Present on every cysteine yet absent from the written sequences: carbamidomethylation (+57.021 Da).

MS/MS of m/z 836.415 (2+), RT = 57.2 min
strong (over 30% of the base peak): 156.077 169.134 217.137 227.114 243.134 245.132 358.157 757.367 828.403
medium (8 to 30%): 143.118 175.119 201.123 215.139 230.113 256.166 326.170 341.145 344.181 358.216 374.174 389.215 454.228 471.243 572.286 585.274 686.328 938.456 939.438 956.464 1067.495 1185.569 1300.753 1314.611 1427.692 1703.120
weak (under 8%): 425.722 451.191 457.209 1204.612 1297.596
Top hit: LMLETQQAANTLMAH [0.99]
Mods: none; Molecular formula: C70H118N20O23S2; Theoretical neutral mass: 1670.8120 Da; Backbone bonds with an ion: 12 of 14; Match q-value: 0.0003; Protein match: MICOS complex subunit Mic60 (Mitofilin, P91928); Location: 716-730; Termini: one end was not made by the enzyme; Residues the ladder does not order: L1-M2, T5-Q6
Peaks accounted for: 156.077 y1; 215.139 internal TL; 217.137 a2; 227.114 y2; 230.113 internal TQ; 243.134 internal LE; 245.132 b2; 326.170 internal LET-H2O; 344.181 internal LET; 358.157 y3; 358.216 b3; 374.174 internal MLE; 471.243 y4; 572.286 y5; 686.328 y6; 757.367 y7; 828.403 y8; 938.456 y9-H2O; 939.438 y9-NH3; 956.464 y9; 1067.495 y10-NH3; 1185.569 y11; 1297.596 y12-NH3; 1314.611 y12; 1427.692 y13

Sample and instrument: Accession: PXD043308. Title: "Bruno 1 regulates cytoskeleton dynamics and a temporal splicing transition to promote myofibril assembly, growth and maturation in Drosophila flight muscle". Species of origin: Drosophila melanogaster. Sample conditions: material: flight muscle. Digestion enzyme: trypsin. The measurements used Q Exactive HF as the mass spectrometer and HCD for fragmentation.